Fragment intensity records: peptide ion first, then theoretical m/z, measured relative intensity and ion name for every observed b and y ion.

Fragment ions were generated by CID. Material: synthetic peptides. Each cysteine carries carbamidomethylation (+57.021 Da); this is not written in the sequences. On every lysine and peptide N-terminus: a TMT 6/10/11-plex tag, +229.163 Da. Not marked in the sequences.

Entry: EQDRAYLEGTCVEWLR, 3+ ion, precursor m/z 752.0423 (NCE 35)
#1 890.9223:999 b13(2+)
#2 826.9143:779 y13(2+)
#3 617.8169:467 b8(2+)
#4 1020.4931:350 y8
#5 602.2983:337 b3
#6 603.3250:285 y4
#7 983.9620:285 b14(2+)
#8 474.2823:260 y3
#9 776.8668:143 b11(2+)
#10 646.3276:130 b9(2+)
#11 948.4571:130 y15(2+)
#12 1040.5040:130 b15(2+)
#13 379.7034:117 b4(2+)
#14 702.3933:117 y5
#15 496.7536:104 b6(2+)
#16 826.4010:104 b12(2+)
#17 963.4717:104 y7
#18 1149.5358:104 y9
#19 631.8135:91 y10(2+)
#20 696.8515:91 b10(2+)
#21 862.4240:91 y6
#22 359.2128:78 b1
#23 1262.6198:78 y10
#24 553.2956:52 b7(2+)
#25 713.3452:52 y11(2+)
#26 415.2219:26 b5(2+)
#27 487.2714:26 b2
#28 992.4999:26 b6
#29 1425.6831:26 y11
#30 288.2030:13 y2
#31 482.2395:13 y7(2+)
#32 829.4365:13 b5
#33 884.4278:13 y14(2+)
#34 1105.5840:13 b7
#35 1234.6266:13 b8

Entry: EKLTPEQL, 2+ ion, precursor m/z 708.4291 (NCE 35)
#1 642.8818:999 b7(2+)
#2 578.8525:689 b6(2+)
#3 930.6024:689 b4
#4 465.8049:410 b4(2+)
#5 486.2558:260 y4
#6 587.3035:220 y5
#7 829.5547:150 b3
#8 1156.6978:100 b6
#9 1057.6455:70 y7
#10 260.1605:60 y2
#11 359.2128:60 b1
#12 700.3876:60 y6
#13 716.4707:50 b2
#14 514.3312:30 b5(2+)

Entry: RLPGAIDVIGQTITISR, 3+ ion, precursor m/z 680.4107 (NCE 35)
#1 476.7925:999 b7(2+)
#2 875.4945:460 y8
#3 526.3267:300 b8(2+)
#4 582.8687:250 b9(2+)
#5 1087.6470:220 y10
#6 611.3795:170 b10(2+)
#7 988.5786:150 y9
#8 690.4145:110 y6
#9 818.4730:100 y7
#10 1051.6461:90 b8
#11 476.2827:80 y4
#12 589.3668:80 y5
#13 952.5778:70 b7
#14 725.9326:50 b12(2+)
#15 782.4746:50 b13(2+)
#16 933.0565:50 b16(2+)
#17 419.2790:40 b6(2+)
#18 675.4088:40 b11(2+)
#19 724.4667:30 b5
#20 832.9985:30 b14(2+)
#21 889.5405:30 b15(2+)
#22 1202.6740:30 y11
#23 262.1510:20 y2
#24 362.7370:20 b5(2+)
#25 375.2350:20 y3
#26 386.2713:20 b1
#27 653.4296:20 b4
#28 837.5508:20 b6
#29 1164.7302:20 b9
#30 499.3554:10 b2
#31 658.3826:10 y12(2+)
#32 1221.7517:10 b10